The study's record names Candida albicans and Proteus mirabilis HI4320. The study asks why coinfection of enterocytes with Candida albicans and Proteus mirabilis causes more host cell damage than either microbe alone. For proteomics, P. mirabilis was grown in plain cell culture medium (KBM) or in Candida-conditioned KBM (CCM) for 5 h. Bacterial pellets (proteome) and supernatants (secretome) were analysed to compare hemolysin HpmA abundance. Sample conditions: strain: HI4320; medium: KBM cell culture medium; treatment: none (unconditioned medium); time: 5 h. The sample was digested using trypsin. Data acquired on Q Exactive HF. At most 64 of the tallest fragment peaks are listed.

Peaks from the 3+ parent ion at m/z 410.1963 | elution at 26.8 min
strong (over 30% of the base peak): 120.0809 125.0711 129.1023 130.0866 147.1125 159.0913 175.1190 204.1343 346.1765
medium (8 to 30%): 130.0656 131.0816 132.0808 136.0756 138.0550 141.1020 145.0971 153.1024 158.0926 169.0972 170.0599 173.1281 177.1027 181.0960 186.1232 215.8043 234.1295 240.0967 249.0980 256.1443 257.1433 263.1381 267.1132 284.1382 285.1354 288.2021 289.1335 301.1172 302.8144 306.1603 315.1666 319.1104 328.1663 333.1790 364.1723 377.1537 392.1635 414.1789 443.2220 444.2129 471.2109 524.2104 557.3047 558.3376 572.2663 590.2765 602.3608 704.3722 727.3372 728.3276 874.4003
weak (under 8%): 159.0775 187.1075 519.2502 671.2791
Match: APWFHEQEGK (prob. 0.99)
PTMs: none | Calculated monoisotopic mass: 1227.5673 Da | Precursor error: -0.2 ppm | Explained intensity: 46% | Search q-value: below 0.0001 | From protein: glycerophosphodiester phosphodiesterase (glpQ, B4EWY9) | Position in protein: 173-182 | Protein's organism: Proteus mirabilis | Precursor neutral mass: 1227.567 Da
Fragment ions: {"129.1023": "y1-18", "120.0809": "imm F", "159.0913": "imm W", "204.1343": "y2", "147.1125": "y1", "130.0866": "y1-17", "141.1020": "a2", "727.3372": "y6", "590.2765": "y5", "186.1232": "y2-18", "572.2663": "y5-18", "315.1666": "y3-18", "169.0972": "b2", "443.2220": "y4-18", "471.2109": "internal-WFH", "874.4003": "y7", "444.2129": "y4-17", "333.1790": "y3", "414.1789": "internal-FHE", "524.2104": "internal-HEQE", "364.1723": "y6^2", "187.1075": "y2-17"}